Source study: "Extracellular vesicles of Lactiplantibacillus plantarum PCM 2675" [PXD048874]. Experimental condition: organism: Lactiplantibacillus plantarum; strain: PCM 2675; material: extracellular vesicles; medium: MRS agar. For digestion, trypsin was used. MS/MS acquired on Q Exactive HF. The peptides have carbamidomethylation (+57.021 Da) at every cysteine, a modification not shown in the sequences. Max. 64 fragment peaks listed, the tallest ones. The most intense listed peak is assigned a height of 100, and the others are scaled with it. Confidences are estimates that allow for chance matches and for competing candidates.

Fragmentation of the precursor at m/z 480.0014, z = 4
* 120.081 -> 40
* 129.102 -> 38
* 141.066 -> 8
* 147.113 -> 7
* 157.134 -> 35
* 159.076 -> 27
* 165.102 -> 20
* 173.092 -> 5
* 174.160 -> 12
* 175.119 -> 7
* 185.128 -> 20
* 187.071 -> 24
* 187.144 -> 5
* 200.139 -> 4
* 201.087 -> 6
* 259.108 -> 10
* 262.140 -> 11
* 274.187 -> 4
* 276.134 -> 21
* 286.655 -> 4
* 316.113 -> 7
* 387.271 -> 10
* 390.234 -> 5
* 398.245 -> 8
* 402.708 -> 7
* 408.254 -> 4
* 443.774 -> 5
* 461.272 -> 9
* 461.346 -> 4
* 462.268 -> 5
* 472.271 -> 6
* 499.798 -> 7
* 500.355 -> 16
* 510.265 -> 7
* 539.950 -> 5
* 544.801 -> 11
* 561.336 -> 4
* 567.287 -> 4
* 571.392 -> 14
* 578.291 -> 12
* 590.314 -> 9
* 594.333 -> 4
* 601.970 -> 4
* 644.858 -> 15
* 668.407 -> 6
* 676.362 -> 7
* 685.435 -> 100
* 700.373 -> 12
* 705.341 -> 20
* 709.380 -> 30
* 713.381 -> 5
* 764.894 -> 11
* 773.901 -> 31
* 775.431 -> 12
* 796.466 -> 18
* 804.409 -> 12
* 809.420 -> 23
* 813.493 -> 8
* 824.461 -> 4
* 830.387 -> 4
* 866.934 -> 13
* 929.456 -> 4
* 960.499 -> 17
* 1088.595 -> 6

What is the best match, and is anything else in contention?
LADAEETVKGVVDEAKDK (0.99)

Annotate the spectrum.
147.11  y1
262.14  y2
390.23  y3
461.27  y4
590.31  y5
705.34  y6
804.41  y7
402.71  y7(2+)
960.50  y9
1088.60  y10
544.80  y10(2+)
594.33  y11(2+)
644.86  y12(2+)
709.38  y13(2+)
773.90  y14(2+)
809.42  y15(2+)
539.95  y15(3+)
866.93  y16(2+)
578.29  y16(3+)
601.97  y17(3+)
185.13  b2
129.10  y1-H2O
286.66  y5-H2O(2+)
700.37  y13-H2O(2+)
764.89  y14-H2O(2+)
157.13  a2
316.11  internal DAE

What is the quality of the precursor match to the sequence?
With a calculated m/z of 480.0007, the error comes to +1.4 ppm.

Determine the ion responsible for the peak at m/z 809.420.
Identity of m/z 809.420: y15(2+) - the last 15 residues (AEETVKGVVDEAKDK), charge 2+.

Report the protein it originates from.
UPF0337 protein lp_1708 (lp_1708, Q88WD3, Lactiplantibacillus plantarum), residues 49 to 66.

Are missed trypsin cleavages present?
2, namely after K9 and K16.